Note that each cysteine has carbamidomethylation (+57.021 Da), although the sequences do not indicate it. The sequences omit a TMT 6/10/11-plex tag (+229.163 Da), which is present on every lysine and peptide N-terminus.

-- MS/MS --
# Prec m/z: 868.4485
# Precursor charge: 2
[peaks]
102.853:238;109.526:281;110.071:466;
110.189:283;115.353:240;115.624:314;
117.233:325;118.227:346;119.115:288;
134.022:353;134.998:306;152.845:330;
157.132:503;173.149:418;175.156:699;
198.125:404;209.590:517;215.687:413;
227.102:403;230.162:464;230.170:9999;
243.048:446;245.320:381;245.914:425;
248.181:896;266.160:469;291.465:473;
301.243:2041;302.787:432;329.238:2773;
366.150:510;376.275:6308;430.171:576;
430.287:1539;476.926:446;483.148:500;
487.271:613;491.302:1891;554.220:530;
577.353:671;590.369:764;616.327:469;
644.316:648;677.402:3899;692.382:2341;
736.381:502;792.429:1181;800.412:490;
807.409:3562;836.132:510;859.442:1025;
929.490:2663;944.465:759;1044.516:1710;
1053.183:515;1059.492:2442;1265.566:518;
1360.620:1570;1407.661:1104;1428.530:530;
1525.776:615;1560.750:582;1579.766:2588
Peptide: VTFDDHDSVDK
Posterior probability: 99%
Molecular formula: C70[13C]8H120N16[15N]2O26; Mass error: -0.3 ppm; Backbone bonds with an ion: 10 of 10; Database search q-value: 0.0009; Cleavage: one end was not made by the enzyme
Ion assignments:
ion	m/z
intact tag	230.170
y1	376.275
y4	677.402
b5	807.409
b1	329.238
y6	929.490
b7	1059.492
b4	692.382
a1	301.243
y2	491.302
y7	1044.516
b10	1360.620
b2	430.287
y5	792.429
y10	1407.661
p-H2O^2	859.442
y3	590.369
b6	944.465
b3	577.353
DDHD internal	483.148
imm H	110.071

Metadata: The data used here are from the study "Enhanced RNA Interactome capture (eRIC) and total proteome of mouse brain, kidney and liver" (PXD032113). Sample from Mus musculus. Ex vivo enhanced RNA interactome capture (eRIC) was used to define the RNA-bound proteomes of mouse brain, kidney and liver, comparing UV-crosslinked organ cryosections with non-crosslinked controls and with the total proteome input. Conditions of this sample: strain: C57BL/6J; genotype: wild type. Protease used: trypsin. Run on Orbitrap Fusion Lumos.